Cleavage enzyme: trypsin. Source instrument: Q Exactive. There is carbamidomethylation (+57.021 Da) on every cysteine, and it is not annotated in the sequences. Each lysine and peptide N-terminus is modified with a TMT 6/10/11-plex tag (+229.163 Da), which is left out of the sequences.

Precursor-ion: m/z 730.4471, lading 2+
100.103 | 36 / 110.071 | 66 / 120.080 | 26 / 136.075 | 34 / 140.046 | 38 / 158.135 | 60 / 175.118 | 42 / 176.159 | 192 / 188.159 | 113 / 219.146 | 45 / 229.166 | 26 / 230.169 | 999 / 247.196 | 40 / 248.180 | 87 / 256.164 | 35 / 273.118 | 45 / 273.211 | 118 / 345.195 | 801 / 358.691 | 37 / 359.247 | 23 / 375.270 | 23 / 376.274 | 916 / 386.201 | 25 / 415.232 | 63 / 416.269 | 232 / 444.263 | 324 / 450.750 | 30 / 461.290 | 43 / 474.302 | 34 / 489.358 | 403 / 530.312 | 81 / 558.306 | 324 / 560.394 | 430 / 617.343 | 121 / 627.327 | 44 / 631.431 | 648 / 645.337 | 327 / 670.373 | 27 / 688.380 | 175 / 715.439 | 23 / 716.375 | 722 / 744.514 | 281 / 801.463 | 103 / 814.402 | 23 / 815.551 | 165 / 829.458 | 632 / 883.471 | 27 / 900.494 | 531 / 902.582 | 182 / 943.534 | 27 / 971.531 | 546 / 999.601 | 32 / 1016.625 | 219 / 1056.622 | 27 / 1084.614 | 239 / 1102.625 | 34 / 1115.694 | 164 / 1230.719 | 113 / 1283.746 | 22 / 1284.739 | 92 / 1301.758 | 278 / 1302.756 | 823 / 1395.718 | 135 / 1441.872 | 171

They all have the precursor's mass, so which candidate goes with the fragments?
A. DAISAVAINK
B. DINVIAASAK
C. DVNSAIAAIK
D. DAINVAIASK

DVNSAIAAIK, option C.

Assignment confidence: 99%
Fragment annotation: 230.169 whole tag; 256.164 internal AIA; 273.118 internal NSA; 345.195 b1; 359.247 y1-NH3; 376.274 y1; 386.201 internal NSAI; 416.269 a2; 444.263 b2; 489.358 y2; 530.312 a3; 558.306 b3; 560.394 y3; 617.343 a4; 627.327 b4-H2O; 631.431 y4; 645.337 b4; 688.380 a5; 716.375 b5; 744.514 y5; 801.463 a6; 815.551 y6; 829.458 b6; 883.471 b7-NH3; 900.494 b7; 902.582 y7; 943.534 a8; 971.531 b8; 999.601 y8-NH3; 1016.625 y8; 1056.622 a9; 1084.614 b9; 1115.694 y9